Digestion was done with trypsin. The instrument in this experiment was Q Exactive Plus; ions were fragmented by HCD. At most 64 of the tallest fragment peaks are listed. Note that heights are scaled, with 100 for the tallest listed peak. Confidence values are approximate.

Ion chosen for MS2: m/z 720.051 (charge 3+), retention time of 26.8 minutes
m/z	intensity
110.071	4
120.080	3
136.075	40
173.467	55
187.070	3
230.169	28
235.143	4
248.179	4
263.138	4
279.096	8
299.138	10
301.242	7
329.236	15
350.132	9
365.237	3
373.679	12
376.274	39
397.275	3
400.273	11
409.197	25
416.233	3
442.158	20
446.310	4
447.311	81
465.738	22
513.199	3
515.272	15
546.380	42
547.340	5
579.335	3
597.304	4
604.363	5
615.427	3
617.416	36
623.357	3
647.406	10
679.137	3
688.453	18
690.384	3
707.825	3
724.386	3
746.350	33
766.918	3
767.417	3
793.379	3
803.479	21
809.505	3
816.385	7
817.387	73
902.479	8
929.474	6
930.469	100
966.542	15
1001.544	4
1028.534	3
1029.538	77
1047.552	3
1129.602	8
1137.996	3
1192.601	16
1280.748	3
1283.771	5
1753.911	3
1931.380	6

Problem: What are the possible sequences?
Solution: (tmt)-GETNDALVYYDAAVAK(tmt) (0.99)

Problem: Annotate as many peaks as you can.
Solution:
930.469,b7+
447.311,y2+
1029.538,b8+
817.387,b6+
546.380,y3+
136.075,immonium Y
376.274,y1+
617.416,y4+
746.350,b5+
230.169,intact tag
803.479,y6+
442.158,YYD internal
688.453,y5+
1192.601,b9+
966.542,y7+
350.132,YDA internal
1129.602,y8+
279.096,YD internal
902.479,a7+
235.143,VY-CO internal
1001.544,a8+
263.138,VY internal
416.233,b2+
187.070,DA internal
513.199,YYDA internal

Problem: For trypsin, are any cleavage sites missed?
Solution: Missed sites: 0.

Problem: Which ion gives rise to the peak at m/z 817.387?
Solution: m/z 817.387 is b6+: the first 6 residues (GETNDA), charge 1+.

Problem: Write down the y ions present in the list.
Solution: y1, y2, y3, y4, y5, y6, y7 and y8.

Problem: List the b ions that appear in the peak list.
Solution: b2, b5, b6, b7, b8 and b9.